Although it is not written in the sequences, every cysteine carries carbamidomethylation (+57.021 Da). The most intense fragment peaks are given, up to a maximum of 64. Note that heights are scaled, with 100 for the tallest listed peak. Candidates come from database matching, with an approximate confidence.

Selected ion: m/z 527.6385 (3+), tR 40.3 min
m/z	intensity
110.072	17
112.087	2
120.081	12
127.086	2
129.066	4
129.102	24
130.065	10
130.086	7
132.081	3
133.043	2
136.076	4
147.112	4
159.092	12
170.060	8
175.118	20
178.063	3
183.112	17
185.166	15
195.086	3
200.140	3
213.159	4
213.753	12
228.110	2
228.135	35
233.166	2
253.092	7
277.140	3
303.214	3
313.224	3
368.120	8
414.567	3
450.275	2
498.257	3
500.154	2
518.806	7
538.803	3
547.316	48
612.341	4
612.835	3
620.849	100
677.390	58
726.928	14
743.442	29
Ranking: {"GAVIFGHRPVAITSR": 0.99}
Calculated monoisotopic mass: 1579.8947 Da | Precursor error: -0.6 ppm | Matched intensity: 73% | Backbone bonds with an ion: 8 of 14 | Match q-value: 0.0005 | Neutral mass: 1579.894 Da | Order taken from the database: G1-A2, F5-G6, P9-V10, A11-S14
Ion assignments: 110.072 (immonium H), 112.087 (immonium R-17), 120.081 (immonium F), 129.066 (b2), 175.118 (y1), 185.166 (int VI-28), 195.086 (int GH), 200.140 (a3), 213.159 (int VI), 228.135 (b3), 450.275 (y8^2), 498.257 (int FGHR), 518.806 (y9^2), 538.803 (y10-17^2), 547.316 (y5), 612.341 (y11-17^2), 620.849 (y11^2), 677.390 (y12^2), 726.928 (y13^2), 743.442 (y7)

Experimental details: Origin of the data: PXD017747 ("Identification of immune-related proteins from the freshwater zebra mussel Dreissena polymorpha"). Species sampled: Dreissena polymorpha. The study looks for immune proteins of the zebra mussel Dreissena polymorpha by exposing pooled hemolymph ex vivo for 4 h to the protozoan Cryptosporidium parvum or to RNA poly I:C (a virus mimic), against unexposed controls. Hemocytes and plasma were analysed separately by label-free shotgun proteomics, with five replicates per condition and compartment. Peptides were produced with trypsin as the protease. Which instrument? Q Exactive HF.